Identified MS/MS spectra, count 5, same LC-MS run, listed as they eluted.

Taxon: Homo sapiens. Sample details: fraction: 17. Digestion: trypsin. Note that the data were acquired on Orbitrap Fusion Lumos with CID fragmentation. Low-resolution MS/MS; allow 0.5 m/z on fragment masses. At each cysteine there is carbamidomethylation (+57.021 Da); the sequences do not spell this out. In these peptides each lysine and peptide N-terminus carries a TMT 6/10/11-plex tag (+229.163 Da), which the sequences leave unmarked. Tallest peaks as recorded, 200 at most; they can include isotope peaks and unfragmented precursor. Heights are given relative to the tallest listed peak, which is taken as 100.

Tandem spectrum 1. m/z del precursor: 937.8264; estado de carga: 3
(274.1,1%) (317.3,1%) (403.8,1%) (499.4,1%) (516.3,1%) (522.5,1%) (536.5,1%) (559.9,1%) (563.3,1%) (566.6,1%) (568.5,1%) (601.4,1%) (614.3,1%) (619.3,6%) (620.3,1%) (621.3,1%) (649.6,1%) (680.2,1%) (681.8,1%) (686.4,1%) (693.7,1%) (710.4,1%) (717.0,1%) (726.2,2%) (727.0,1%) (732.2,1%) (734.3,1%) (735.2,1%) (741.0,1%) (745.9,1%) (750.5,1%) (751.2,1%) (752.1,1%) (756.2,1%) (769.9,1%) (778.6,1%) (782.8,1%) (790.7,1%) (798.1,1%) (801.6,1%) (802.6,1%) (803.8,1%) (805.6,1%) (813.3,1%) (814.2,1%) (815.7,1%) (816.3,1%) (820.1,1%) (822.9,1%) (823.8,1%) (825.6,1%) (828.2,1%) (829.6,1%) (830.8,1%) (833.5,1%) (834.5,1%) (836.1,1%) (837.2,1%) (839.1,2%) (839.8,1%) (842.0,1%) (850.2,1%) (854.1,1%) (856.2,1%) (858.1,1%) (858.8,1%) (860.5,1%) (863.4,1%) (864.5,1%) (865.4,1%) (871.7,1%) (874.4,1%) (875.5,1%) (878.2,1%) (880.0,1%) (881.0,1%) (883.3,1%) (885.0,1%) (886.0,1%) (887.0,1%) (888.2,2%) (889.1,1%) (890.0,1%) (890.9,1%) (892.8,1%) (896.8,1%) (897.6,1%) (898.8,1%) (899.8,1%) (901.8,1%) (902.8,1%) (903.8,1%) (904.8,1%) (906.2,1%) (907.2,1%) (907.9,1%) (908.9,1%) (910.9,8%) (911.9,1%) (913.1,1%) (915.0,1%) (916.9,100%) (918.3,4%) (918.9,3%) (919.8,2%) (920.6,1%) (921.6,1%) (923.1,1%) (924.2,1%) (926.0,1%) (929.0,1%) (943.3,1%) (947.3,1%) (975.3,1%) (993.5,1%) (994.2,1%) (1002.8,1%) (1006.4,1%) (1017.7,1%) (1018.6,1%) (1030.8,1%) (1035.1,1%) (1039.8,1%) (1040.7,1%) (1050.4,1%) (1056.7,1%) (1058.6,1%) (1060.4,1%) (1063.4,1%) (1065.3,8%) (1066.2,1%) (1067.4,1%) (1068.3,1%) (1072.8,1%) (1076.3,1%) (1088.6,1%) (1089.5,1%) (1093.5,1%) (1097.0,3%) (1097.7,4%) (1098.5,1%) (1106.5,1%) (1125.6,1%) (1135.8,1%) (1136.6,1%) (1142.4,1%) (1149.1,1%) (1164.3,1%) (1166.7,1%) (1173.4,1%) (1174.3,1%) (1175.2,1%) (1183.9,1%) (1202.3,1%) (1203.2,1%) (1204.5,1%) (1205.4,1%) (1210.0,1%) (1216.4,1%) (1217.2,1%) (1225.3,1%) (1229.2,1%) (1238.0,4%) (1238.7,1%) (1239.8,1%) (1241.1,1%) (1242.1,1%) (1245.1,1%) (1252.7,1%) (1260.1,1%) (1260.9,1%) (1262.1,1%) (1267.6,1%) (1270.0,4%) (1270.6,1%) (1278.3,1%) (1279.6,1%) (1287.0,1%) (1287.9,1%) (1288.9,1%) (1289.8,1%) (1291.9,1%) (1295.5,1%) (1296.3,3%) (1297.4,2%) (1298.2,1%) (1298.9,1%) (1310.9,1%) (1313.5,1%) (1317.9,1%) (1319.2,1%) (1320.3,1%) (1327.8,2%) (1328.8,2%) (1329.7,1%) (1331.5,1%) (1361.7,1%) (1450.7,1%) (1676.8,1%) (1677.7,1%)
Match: SM[Oxidation]VNTKPEKTEEDSEEVR
Chance of being right: 0.90
Theoretical neutral mass: 2810.4576 Da | Matched intensity: 10% | Species: Homo sapiens
Marked peaks:
y5	619.3
y12^2	839.1
b10^2	910.9
b13^2	1097.0
b16^2	1270.0
y5 iso1	620.3

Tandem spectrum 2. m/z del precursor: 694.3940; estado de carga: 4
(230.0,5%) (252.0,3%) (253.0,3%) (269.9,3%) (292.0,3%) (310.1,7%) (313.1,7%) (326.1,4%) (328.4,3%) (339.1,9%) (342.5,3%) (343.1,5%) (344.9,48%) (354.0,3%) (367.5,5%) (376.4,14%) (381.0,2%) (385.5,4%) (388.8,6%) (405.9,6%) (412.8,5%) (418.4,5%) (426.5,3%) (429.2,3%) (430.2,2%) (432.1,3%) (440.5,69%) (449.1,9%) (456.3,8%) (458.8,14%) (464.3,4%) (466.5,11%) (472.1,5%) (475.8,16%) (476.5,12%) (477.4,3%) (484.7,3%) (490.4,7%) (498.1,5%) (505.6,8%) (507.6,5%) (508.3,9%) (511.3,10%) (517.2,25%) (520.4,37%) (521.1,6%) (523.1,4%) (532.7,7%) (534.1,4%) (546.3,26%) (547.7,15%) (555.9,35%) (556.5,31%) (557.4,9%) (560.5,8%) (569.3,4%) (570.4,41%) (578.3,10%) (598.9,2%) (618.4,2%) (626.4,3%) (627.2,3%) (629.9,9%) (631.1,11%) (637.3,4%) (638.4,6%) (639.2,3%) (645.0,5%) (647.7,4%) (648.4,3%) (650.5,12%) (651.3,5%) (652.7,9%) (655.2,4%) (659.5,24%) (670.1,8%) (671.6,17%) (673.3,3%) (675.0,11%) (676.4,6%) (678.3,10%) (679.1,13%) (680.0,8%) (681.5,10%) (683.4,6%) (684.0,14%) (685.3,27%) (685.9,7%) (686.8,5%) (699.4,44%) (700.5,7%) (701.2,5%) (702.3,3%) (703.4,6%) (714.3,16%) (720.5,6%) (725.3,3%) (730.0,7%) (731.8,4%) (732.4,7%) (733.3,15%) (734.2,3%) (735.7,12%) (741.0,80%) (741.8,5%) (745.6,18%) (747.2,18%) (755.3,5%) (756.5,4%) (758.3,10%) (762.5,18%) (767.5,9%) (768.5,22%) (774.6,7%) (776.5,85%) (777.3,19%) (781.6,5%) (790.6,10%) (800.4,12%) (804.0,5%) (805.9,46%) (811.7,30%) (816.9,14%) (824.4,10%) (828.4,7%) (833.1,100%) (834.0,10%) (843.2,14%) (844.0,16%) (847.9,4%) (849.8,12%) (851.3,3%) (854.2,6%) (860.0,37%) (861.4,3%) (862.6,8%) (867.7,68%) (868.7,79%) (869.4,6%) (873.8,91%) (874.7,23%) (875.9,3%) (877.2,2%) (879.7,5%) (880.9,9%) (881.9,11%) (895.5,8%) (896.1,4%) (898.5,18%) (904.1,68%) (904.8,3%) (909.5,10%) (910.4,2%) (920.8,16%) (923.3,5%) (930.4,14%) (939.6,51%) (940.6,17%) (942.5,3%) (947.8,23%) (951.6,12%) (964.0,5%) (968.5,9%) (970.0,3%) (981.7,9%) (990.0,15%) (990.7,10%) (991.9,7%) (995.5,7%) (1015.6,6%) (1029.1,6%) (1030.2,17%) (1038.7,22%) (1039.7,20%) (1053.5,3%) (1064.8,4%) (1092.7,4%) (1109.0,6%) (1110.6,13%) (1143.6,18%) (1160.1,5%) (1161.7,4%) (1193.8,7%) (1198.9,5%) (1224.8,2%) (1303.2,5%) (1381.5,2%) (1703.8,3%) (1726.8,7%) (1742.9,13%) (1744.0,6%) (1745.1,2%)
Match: IINEPTAAAIAYGLDRTGKGER
Chance of being right: 0.99
Theoretical neutral mass: 2773.5492 Da | Matched intensity: 37% | Species: Homo sapiens
Marked peaks:
y9^2	631.1
y10^2	659.5
y11^2	741.0
y12^2	776.5
y13^2	833.1
y14^2	868.7
y15^2	904.1
y16^2	939.6
y17^2	990.0
y18^2	1038.7
y21^3	811.7
b2	456.3
b3	570.4
b4	699.4
b7	968.5
b8^2	520.4
b9	1110.6
b15	1742.9
b21^3	867.7
b4-H2O	681.5
b7-NH3	951.6
y13^3 or b9^2	555.9
y5-NH3 or b13^2	758.3
b19^3 or b14-H2O^2	805.9
b15 iso1	1744.0

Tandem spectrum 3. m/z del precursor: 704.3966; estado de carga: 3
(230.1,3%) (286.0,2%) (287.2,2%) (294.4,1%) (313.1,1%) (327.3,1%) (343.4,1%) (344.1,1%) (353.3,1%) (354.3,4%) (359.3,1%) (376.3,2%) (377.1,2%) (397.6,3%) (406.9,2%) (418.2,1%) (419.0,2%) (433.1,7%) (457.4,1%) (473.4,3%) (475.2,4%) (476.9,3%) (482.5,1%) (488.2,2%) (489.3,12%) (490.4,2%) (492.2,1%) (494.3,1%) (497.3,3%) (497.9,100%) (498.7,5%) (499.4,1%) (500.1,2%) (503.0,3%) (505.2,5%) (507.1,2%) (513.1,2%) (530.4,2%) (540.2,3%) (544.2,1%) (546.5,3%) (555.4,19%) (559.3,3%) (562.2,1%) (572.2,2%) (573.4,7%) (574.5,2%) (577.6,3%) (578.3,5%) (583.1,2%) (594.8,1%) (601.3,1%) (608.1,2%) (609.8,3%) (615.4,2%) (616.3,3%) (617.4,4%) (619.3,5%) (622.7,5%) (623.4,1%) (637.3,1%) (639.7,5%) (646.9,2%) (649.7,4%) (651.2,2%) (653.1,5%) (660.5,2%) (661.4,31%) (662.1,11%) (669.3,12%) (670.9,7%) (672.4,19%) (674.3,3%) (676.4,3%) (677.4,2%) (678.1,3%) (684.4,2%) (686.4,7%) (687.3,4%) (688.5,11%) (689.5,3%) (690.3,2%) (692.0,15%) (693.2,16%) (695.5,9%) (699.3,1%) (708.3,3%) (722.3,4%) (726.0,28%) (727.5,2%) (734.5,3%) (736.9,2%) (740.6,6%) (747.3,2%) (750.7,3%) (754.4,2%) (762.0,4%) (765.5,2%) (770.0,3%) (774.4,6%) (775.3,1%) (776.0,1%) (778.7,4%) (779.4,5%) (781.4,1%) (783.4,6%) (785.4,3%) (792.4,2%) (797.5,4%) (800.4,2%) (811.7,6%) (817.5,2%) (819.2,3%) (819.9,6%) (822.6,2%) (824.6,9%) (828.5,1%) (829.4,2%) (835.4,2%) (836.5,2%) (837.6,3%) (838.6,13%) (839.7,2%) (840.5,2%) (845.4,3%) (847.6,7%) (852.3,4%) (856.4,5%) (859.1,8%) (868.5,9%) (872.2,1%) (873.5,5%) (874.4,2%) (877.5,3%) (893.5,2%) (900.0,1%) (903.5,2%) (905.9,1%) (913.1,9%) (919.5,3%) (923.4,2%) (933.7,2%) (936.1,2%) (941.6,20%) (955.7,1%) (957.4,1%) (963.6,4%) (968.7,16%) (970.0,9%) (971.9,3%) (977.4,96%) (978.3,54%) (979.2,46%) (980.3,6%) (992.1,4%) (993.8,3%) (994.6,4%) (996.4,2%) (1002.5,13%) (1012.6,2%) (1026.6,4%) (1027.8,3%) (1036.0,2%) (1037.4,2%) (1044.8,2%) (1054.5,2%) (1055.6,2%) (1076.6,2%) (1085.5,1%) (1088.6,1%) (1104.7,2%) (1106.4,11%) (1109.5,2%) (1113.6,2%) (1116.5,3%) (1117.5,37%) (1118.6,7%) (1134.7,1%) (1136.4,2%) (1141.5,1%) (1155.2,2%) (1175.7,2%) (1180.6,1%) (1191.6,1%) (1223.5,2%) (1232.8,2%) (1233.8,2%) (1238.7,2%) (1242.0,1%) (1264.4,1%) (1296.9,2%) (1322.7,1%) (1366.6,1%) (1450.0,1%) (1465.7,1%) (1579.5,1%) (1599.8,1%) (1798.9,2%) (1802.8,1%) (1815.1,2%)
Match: GMQDLVEDFKNK
Chance of being right: 0.99
Theoretical neutral mass: 2110.1701 Da | Matched intensity: 28% | Species: Homo sapiens
Marked peaks:
y4	994.6
y4^2	497.9
y5	1109.5
y5^2	555.4
y7^2	669.3
y8^2	726.0
y11^2	913.1
b4	661.4
b5	774.4
b6	873.5
b7	1002.5
b8	1117.5
b10^2	811.7
b11^2	868.5
y10-H2O^2	838.6
b5 iso1	775.3
b6 iso1	874.4
b8 iso1	1118.6

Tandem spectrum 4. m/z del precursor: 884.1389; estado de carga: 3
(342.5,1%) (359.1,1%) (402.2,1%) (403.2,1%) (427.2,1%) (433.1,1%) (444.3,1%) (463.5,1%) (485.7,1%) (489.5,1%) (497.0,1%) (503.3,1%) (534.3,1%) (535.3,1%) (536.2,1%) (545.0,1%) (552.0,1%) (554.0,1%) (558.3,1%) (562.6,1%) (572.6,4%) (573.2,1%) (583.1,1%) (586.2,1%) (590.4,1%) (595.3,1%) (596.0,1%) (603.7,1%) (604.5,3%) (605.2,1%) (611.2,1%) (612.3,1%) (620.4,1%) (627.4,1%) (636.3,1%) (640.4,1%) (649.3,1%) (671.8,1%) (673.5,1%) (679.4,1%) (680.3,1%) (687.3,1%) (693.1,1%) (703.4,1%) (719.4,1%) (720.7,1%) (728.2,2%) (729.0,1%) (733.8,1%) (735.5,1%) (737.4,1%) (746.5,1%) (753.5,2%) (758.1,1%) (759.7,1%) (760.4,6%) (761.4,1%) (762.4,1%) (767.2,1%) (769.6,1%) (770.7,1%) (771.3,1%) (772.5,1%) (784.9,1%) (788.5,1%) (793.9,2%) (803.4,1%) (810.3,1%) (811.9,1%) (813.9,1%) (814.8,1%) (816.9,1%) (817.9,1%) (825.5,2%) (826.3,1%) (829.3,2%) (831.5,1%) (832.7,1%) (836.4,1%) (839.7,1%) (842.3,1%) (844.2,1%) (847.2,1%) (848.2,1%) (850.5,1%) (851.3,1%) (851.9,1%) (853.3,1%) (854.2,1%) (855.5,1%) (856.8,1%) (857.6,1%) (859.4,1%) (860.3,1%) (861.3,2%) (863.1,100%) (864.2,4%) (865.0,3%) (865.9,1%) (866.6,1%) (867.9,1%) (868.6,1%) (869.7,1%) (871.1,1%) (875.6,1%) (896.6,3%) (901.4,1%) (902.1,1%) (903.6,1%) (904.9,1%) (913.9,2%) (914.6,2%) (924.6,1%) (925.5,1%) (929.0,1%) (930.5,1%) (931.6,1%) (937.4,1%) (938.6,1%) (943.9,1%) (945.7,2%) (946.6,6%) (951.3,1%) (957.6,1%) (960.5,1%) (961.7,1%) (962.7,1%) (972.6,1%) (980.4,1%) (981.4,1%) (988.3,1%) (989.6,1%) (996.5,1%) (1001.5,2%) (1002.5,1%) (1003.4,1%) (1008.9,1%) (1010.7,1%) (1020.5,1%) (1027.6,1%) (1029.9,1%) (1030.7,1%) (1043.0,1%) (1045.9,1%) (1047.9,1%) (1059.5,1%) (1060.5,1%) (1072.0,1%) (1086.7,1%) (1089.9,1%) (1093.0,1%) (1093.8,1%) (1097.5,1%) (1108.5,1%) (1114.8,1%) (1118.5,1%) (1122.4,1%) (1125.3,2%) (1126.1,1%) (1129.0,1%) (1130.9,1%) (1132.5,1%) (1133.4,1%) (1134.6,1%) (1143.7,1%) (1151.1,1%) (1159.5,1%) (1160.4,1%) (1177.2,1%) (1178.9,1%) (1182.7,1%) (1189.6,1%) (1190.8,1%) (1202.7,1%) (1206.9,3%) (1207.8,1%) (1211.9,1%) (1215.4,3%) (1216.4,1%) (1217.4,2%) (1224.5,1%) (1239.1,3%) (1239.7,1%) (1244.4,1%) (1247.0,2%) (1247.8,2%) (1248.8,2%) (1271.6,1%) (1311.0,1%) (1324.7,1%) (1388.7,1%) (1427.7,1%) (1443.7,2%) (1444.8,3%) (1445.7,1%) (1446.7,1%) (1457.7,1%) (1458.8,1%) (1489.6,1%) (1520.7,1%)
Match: GDTSM[Oxidation]LKPTLMAAVPEIMDR
Chance of being right: 0.90
Theoretical neutral mass: 2649.3946 Da | Matched intensity: 9% | Species: Homo sapiens
Marked peaks:
y6	760.4
y13	1443.7
b7^2	604.5
b12^2	861.3
b13^2	896.6
b19^2	1239.1
y6 iso1	761.4
y13 iso1	1444.8

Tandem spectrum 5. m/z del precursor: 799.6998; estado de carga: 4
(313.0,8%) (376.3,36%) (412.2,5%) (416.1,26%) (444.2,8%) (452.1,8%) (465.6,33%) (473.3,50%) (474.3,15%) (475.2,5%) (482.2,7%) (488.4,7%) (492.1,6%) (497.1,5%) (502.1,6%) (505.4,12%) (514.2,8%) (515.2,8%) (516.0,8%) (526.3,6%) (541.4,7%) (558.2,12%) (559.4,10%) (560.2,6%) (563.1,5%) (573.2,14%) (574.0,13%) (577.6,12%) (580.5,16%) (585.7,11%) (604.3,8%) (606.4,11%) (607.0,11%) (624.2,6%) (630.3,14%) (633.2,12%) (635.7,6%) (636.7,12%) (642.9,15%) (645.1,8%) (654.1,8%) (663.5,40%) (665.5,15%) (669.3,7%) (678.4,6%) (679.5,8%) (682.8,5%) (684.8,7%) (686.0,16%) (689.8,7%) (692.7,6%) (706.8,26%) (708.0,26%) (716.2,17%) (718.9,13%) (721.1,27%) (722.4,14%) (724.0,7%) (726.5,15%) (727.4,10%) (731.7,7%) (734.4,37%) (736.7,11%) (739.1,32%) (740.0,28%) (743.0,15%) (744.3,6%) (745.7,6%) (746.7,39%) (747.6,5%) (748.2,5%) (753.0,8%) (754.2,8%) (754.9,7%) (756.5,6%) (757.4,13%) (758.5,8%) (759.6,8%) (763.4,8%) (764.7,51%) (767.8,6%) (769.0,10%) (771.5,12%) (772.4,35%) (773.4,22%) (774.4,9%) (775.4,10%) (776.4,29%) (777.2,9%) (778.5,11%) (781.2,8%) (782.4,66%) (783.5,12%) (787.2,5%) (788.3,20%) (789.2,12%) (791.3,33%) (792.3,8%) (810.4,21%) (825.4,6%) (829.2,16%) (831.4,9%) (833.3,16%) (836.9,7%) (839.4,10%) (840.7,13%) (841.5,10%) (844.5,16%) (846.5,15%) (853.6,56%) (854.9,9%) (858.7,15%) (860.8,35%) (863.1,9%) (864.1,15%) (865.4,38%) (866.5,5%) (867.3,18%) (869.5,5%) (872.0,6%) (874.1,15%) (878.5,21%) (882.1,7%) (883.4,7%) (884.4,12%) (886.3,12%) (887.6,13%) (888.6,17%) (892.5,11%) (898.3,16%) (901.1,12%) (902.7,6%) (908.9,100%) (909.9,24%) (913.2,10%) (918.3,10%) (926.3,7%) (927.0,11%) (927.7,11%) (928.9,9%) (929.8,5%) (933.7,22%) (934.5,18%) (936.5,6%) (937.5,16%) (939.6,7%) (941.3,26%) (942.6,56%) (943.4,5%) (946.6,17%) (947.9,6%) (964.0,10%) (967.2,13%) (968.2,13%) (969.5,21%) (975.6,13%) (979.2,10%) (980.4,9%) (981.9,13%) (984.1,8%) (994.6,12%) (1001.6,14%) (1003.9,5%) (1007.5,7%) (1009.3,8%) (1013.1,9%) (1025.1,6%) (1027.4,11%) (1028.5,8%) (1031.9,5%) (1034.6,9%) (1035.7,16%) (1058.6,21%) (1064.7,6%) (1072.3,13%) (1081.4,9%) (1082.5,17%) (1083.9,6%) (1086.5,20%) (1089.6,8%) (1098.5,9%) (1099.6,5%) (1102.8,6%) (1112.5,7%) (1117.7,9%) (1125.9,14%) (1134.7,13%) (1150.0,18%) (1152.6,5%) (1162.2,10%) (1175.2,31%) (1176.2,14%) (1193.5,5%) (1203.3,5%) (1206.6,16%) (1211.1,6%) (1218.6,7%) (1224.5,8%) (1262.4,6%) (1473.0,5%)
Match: TLESNLFDDNIDIFADLTVKPK
Chance of being right: 0.90
Theoretical neutral mass: 3194.7683 Da | Matched intensity: 10%
Marked peaks:
y1	376.3
y2	473.3
y4^2	465.6
y9^2	739.1
b6	887.6
b7	1034.6
b11^2	746.7
b13^2	860.8
b15^2	969.5
y2 iso1	474.3